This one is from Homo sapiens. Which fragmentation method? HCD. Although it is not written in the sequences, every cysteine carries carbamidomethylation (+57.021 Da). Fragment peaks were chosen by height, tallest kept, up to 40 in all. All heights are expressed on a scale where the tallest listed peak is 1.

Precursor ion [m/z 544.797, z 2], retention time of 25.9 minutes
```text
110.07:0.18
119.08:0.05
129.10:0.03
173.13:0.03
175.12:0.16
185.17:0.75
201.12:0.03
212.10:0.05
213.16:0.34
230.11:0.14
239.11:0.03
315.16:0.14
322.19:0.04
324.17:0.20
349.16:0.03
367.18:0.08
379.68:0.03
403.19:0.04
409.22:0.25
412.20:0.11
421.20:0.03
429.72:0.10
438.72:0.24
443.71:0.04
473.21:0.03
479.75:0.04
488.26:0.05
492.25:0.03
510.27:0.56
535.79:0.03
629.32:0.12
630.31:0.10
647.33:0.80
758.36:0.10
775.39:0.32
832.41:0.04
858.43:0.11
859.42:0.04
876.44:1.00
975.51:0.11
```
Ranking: {"IVTQHTSFR": 0.99}
Monoisotopic mass: 1087.5774 Da
Explained intensity: 91%
Backbone bonds with an ion: 8 of 8
Protein: Cytochrome P450 2B6 (CYP2B6, P20813)
Location: 370-378
Identified fragments: 175.12 is y1+; 322.19 is y2+; 409.22 is y3+; 510.27 is y4+; 647.33 is y5+; 324.17 is y5++; 775.39 is y6+; 876.44 is y7+; 438.72 is y7++; 975.51 is y8+; 488.26 is y8++; 213.16 is b2+; 492.25 is y4-H2O+; 629.32 is y5-H2O+; 315.16 is y5-H2O++; 758.36 is y6-NH3+; 379.68 is y6-NH3++; 858.43 is y7-H2O+; 859.42 is y7-NH3+; 429.72 is y7-H2O++; 185.17 is a2+; 535.79 is precursor-H2O++; 173.13 is internal VT-CO; 201.12 is internal VT; 212.10 is internal TQ-H2O; 230.11 is internal TQ; 239.11 is internal HT; 110.07 is immonium H